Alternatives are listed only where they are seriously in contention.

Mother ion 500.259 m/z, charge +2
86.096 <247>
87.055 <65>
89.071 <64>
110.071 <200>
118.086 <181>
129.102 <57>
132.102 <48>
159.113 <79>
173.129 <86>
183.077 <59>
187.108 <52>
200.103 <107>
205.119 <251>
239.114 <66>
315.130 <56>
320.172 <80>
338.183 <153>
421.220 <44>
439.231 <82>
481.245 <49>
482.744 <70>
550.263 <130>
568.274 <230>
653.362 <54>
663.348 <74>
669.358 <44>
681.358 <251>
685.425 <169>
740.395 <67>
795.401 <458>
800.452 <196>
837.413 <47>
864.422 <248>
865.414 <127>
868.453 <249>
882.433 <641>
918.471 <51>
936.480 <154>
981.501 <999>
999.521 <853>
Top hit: SLHTELNSV - high, 99%
Modifications: none
Cleavages seen: 6 of 8
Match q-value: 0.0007
Source protein: Cullin-7 (CUL7, Q14999)
Observed mass: 998.503 Da
Residues the ladder does not order: S1-H3
Fragment matches: b8 (882.433); b7 (795.401); y2 (205.119); b6 (681.358); b8-H2O (864.422); imm. L/I (86.096); b5 (568.274); imm. H (110.071); y1 (118.086); b3 (338.183); b5-H2O (550.263); b8-NH3 (865.414); a2 (173.129); b4 (439.231); b3-H2O (320.172); b6-H2O (663.348); int. HT (239.114); imm. N (87.055); a6 (653.362); y2-H2O (187.108); b4-H2O (421.220)

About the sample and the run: organism=Homo sapiens. Recorded for this sample: run type: fraction series; strain: SK-N-MC expressing HLA-A*02:01; material: cells; health: Ewing sarcoma; treatment: untreated; extract: HLA class I peptides (bb7.2 immunoprecipitation); fraction: 6. Keep in mind that nobody digested this sample with a protease before measuring it. Measured on Orbitrap Fusion.